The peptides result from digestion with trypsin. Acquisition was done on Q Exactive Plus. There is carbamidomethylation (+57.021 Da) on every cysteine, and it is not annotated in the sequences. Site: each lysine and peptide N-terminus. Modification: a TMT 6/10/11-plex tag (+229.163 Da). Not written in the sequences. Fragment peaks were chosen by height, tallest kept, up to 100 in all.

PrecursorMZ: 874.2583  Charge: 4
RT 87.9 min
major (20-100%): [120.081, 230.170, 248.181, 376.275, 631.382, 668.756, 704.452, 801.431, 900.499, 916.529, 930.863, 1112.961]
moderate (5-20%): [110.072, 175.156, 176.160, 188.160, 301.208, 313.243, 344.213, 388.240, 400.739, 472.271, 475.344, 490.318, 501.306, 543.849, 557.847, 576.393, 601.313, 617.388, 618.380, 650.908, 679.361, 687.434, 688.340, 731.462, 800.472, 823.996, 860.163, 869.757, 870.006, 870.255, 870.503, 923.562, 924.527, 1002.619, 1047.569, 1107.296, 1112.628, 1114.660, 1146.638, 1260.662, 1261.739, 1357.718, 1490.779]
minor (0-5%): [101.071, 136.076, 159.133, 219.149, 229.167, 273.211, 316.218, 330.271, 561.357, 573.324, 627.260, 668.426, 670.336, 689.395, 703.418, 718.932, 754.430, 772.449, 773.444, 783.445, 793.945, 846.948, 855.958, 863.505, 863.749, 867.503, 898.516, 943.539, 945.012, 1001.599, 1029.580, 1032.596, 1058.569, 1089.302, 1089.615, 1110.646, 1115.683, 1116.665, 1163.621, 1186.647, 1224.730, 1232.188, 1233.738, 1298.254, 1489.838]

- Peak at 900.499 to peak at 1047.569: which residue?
  A gap of 147.070 fits phenylalanine (F), residue mass 147.068.

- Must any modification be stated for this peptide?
  No reportable modification.

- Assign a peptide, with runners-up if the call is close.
  NQESLVFVQTDKPIYKPDQTVK
Confidence: 0.99

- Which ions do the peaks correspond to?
  101.071 [Imm-Q] | 120.081 [Imm-F] | 136.076 [Imm-Y] | 230.170 [whole tag] | 316.218 [a1] | 344.213 [b1] | 376.275 [y1] | 472.271 [b2] | 475.344 [y2] | 573.324 [a3] | 576.393 [y3] | 601.313 [b3] | 618.380 [internal YKP] | 668.756 [y11 3+] | 670.336 [b4-H2O] | 687.434 [y4-NH3] | 688.340 [b4] | 704.452 [y4] | 718.932 [y8 2+] | 731.462 [internal KPIY] | 801.431 [b5] | 823.996 [y10 2+] | 860.163 [b16 3+] | 869.757 [precursor-H2O 4+] | 870.006 [precursor-NH3 4+] | 870.255 [precursor-NH3 4+ M+1] | 870.503 [precursor-NH3 4+ M+2] | 900.499 [b6] | 916.529 [y6] | 924.527 [b12 2+] | 930.863 [b18 3+] | 943.539 [internal PIYKPD] | 1002.619 [y11 2+] | 1029.580 [b14 2+] | 1047.569 [b7] | 1110.646 [y13 2+] | 1146.638 [b8] | 1357.718 [b10-H2O] | 1490.779 [b11]

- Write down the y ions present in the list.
  y1, y2, y3, y4, y6, y8, y10, y11 and y13.

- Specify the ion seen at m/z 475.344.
  m/z 475.344 is assigned as y2, that is, the last 2 residues (VK), charge 1+.

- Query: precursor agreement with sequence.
  Error in ppm: +1.1 (calculated m/z 874.2574).

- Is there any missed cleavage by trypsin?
  Count: 0.